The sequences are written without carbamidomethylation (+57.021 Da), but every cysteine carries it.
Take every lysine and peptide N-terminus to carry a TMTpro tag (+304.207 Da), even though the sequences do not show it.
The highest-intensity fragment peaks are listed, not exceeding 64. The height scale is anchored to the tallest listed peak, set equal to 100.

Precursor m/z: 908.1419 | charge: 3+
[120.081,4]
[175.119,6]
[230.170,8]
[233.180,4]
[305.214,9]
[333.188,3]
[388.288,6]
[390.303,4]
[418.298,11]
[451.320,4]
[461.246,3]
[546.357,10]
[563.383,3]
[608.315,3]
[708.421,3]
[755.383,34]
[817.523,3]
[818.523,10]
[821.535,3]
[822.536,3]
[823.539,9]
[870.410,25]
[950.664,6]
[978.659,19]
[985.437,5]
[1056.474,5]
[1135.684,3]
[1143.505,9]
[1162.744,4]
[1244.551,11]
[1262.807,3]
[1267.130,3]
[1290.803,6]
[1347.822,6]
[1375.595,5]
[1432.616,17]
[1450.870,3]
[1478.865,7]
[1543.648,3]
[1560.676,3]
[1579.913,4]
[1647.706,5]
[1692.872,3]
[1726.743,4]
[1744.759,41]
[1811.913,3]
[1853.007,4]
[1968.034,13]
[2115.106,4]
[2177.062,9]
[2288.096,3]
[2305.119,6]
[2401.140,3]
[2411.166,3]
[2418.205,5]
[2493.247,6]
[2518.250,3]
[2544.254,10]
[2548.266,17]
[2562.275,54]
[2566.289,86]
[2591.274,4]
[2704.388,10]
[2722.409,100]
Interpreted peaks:
y1 175.119
y3 333.188
y4 461.246
y5 608.315
y6 755.383
y7 870.410
y8 985.437
y9 1056.474
y10 1143.505
y11 1244.551
y12 1375.595
y13 1432.616
y14 1560.676
y15 1647.706
y16 1744.759
y17 2177.062
y18 2305.119
b1 418.298
b2 546.357
b3 978.659
b5 1162.744
b6 1290.803
b7 1347.822
b8 1478.865
b9 1579.913
b12 1853.007
b13 1968.034
b14 2115.106
y14-NH3 1543.648
y16-H2O 1726.743
y18-NH3 2288.096
a1 390.303
a3 950.664
a6 1262.807
a8 1450.870
prec 2722.409
imm(F) 120.081
tag ion 305.214
Proposed sequence: LQKPSQGMTSADDFFQGTR
Assignment confidence: 0.99
Elemental formula: C106[13C]14H190N28[15N]4O37S
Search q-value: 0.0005
From protein: Dihydropyrimidinase-related protein 1 (Crmp1, Q62950)
Protein's organism: Rattus norvegicus
Cleavage: one end was not made by the enzyme

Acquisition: Sample organism: Rattus norvegicus. The sample: material: hippocampus; time: young adult (8 weeks old at start); tmt mix: ethanol gavage and water gavage rats; fraction: 11. Protease: trypsin. Instrument = Q Exactive HF.